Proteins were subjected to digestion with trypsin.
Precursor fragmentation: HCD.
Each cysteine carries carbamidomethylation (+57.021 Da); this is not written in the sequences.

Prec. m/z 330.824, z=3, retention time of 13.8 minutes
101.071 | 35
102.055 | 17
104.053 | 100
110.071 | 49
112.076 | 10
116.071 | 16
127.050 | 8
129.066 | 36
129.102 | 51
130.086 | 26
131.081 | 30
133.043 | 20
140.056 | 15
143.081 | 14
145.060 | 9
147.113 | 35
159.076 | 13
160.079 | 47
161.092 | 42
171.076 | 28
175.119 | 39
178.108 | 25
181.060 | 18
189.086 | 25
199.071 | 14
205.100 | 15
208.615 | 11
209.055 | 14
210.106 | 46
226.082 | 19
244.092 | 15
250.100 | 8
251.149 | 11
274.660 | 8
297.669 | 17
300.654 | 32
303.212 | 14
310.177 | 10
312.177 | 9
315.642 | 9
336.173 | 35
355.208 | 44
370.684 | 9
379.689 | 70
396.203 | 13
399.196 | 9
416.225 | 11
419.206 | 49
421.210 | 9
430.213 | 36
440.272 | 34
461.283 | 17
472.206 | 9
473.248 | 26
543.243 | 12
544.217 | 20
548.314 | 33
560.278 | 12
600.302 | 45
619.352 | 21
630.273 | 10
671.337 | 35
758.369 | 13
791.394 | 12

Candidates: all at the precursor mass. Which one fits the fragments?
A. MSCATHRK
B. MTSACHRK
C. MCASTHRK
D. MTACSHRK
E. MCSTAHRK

B
Totals of matched b and y ions: 4 for A, 10 for B, 4 for C, 6 for D and 4 for E.

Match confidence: 0.99
Interpreted peaks: 147.113 is y1+; 303.212 is y2+; 440.272 is y3+; 600.302 is y4+; 300.654 is y4++; 671.337 is y5+; 336.173 is y5++; 758.369 is y6+; 379.689 is y6++; 430.213 is y7++; 129.102 is y1-H2O+; 130.086 is y1-NH3+; 370.684 is y6-H2O++; 421.210 is y7-H2O++; 205.100 is a2+; 104.053 is Imm-M; 110.071 is Imm-H; 133.043 is Imm-C(cam)
Likely co-fragmented peptide: AGAGDASGTRK, 3+, precursor 330.84. Ions: 129.066 is b2+; 461.283 is y4+; 548.314 is y5+; 619.352 is y6+; 791.394 is y8+